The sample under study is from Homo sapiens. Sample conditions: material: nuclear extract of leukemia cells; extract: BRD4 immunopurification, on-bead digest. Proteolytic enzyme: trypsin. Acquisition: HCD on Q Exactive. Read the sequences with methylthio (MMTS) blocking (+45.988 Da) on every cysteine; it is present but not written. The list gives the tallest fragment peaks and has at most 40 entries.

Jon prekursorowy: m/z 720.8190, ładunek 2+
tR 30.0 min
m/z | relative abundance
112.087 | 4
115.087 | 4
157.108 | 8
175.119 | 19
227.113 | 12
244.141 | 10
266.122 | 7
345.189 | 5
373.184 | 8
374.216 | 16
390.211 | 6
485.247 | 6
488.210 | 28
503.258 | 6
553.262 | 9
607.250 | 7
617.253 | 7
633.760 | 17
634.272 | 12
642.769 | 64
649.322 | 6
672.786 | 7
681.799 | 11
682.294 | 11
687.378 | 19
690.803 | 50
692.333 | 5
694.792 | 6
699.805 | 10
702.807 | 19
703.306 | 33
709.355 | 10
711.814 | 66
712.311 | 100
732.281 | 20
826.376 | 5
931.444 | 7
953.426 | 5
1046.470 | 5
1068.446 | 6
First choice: SREDEDALEQAR and a sodium ion in place of a proton (+21.982 Da), position not fixed by the fragments
Est. probability: 90%
Could also be: nothing close
Protein: Bromodomain-containing protein 4 (BRD4, O60885)
Precursor neutral mass: 1439.623 Da
Annotation: parent-NH3^2+ = 712.31, parent-H2O^2+ = 711.81, b4 = 488.21, y1 = 175.12, y6 = 687.38, b11^2+ = 633.76, y3 = 374.22, b2-NH3 = 227.11, b2 = 244.14, y1-H2O = 157.11, b3 = 373.18, b5 = 617.25, y4 = 503.26, y4-H2O = 485.25, y9 = 1068.45, y8 = 953.43, a3 = 345.19, immonium R-NH3 = 112.09